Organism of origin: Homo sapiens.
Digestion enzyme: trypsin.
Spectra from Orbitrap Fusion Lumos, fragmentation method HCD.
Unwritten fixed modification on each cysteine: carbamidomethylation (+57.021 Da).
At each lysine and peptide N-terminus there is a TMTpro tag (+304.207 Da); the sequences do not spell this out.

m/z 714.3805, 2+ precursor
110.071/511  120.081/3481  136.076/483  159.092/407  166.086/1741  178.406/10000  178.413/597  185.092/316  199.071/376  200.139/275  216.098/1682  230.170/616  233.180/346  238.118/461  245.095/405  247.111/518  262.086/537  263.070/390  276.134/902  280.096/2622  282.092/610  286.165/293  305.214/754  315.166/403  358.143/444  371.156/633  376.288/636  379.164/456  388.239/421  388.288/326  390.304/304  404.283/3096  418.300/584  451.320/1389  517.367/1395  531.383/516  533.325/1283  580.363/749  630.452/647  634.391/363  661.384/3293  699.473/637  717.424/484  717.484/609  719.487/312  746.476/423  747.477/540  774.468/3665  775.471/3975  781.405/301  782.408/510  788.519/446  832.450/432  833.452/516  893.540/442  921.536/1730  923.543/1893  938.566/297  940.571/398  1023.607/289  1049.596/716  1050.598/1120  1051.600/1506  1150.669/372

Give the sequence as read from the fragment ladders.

A neutral mass of 1426.746 Da follows from the precursor at m/z 714.3805 with charge 2+.

b fragments, read from the N-terminus, starting with one proton (1.007):
b1 404.283: +403.276 = V with the terminal +304.21
b2 533.325: +129.042 = E
b3 661.384: +128.059 = Q
b4 774.468: +113.084 = L/I
b5 921.536: +147.068 = F
b6 1049.596: +128.060 = Q
Step from the last b ion to MH+ less water: 360.15 = residues not identified by this step

Sequence with mass gaps: VEQLFQ<360.15>. Each L may be isoleucine.

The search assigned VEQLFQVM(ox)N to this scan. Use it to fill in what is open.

The gap of 360.15 is VM(ox)N, calculated 360.147.
Peptide mass: 1426.745 Da (calculated).

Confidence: 0.99
Fragment ions: 280.096 y2 | 379.164 y3 | 404.283 b1 | 533.325 b2 | 661.384 b3 | 774.468 b4 | 921.536 b5 | 1049.596 b6 | 216.098 y2-CH4SO | 262.086 y2-H2O | 263.070 y2-NH3 | 315.166 y3-CH4SO | 376.288 a1 | 746.476 a4 | 893.540 a5 | 120.081 immonium F | 305.214 cleaved tag